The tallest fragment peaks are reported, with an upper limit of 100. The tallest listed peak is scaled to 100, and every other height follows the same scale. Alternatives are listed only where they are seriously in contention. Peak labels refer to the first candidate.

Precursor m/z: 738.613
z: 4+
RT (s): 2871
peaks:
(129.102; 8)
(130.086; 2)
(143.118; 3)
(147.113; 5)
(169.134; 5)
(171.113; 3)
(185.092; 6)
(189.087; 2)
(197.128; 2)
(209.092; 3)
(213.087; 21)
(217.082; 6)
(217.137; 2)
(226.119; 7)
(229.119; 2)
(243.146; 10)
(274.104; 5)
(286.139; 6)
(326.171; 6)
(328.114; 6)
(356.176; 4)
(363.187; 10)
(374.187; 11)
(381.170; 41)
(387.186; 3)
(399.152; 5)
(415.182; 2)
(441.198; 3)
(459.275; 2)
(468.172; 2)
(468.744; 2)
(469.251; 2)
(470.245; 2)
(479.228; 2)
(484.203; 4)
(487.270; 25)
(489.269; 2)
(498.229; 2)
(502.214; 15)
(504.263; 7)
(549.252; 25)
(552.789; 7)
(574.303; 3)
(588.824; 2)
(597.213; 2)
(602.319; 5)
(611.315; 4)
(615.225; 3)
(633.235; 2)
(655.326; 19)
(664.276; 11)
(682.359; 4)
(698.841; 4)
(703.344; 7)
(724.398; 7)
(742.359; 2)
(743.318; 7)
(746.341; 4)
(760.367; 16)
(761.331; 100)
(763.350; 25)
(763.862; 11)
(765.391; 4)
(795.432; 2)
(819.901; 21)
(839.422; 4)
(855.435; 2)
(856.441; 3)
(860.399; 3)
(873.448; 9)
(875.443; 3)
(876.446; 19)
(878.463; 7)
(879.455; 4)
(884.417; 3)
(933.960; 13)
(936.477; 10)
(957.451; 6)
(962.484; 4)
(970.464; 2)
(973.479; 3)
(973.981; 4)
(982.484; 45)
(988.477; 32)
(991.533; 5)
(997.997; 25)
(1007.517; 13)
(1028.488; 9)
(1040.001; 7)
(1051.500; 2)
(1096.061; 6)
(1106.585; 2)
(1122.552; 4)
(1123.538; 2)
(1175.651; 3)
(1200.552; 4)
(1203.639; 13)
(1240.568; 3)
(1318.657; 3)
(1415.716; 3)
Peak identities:
| m/z | ion |
|---|---|
| 129.10 | y1-H2O |
| 130.09 | y1-NH3 |
| 143.12 | int(GL-CO) |
| 147.11 | y1 |
| 169.13 | int(PV-CO) |
| 171.11 | int(GL) |
| 185.09 | int(DP-CO) |
| 189.09 | int(SE-CO) |
| 197.13 | int(PV) |
| 213.09 | int(DP) |
| 217.08 | int(SE) |
| 226.12 | b2-NH3 |
| 229.12 | int(LD) |
| 243.15 | b2 |
| 274.10 | int(SEG) |
| 286.14 | int(GLD) |
| 326.17 | int(LDP) |
| 328.11 | int(DPD) |
| 356.18 | b3-H2O |
| 363.19 | y3 |
| 374.19 | b3 |
| 381.17 | y7++ |
| 387.19 | int(ISEG) |
| 399.15 | int(PDGE) |
| 415.18 | int(EGLD) |
| 441.20 | int(LDPD) |
| 459.28 | a4 |
| 470.25 | b4-NH3 |
| 479.23 | y9++ |
| 487.27 | b4 |
| 498.23 | int(ERPD) |
| 549.25 | y5 |
| 574.30 | b5 |
| 615.23 | int(PDGESE) |
| 655.33 | y18+++ |
| 664.28 | y6 |
| 698.84 | y13++ |
| 703.34 | b6 |
| 724.40 | int(PDLLER) |
| 742.36 | b7-H2O |
| 743.32 | y7-H2O |
| 760.37 | b7 |
| 761.33 | y7 |
| 819.90 | y15++ |
| 855.44 | b8-H2O |
| 856.44 | b15++ |
| 860.40 | y8 |
| 873.45 | b8 |
| 876.45 | y16++ |
| 933.96 | y17++ |
| 957.45 | y9 |
| 962.48 | b17++ |
| 970.46 | b9-H2O |
| 973.48 | y18-H2O++ |
| 973.98 | y18-NH3++ |
| 982.48 | y18++ |
| 988.48 | b9 |
| 998.00 | b18++ |
| 1028.49 | y10 |
| 1040.00 | y19++ |
| 1096.06 | b20++ |
| 1200.55 | b11 |
| 1240.57 | y12 |
Call: NKMISEGLDPDLLERPDAPVPDGESEK (confident)
Modified residues: none
Source protein: WASH complex subunit 3 (WASHC3, Q9Y3C0)
Neutral mass: 2950.423 Da

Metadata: Sample organism: Homo sapiens. Proteins were digested with trypsin. Spectra were acquired by HCD fragmentation.